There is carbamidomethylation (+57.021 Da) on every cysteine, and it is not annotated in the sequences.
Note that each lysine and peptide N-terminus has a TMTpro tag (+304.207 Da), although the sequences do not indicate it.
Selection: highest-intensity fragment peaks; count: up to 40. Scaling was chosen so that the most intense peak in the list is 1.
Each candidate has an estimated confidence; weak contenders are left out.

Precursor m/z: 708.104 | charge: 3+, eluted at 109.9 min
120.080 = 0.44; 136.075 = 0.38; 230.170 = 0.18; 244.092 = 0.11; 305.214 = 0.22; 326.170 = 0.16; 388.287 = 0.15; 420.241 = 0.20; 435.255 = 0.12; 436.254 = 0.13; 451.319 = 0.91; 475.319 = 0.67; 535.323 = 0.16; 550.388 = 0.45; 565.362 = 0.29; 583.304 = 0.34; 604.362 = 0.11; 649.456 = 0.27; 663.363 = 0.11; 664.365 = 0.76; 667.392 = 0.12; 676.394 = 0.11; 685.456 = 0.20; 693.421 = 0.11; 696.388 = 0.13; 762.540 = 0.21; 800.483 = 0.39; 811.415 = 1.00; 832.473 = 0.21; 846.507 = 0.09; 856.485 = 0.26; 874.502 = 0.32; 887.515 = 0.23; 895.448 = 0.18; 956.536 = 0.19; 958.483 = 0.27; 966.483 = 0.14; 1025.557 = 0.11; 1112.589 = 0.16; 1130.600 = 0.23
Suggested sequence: GIPLDSSSSLVIVVK (99%)
Modified residues: only the fixed ones; Calculated monoisotopic mass: 2121.2906 Da; Backbone bonds with an ion: 8 of 14; Species: Mus musculus; Observed mass: 2121.290 Da; Order taken from the database: G1-I2, P3-L4, S7-V11
Peak labels:
451.319  y1 +K
550.388  y2 +V
649.456  y3 +V
762.540  y4 +I
475.319  b2 +GI
685.456  b4 +PL
800.483  b5 +D
887.515  b6 +S
956.536  b7-18
1130.600  b9-18
326.170  internal PLD
305.214  cleaved tag

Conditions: The sample under study is from Mus musculus. Sample conditions: material: chondrocytes; extract: total protein (unenriched); fraction: 03. For digestion, trypsin was used. The instrument in this experiment was Orbitrap Fusion Lumos.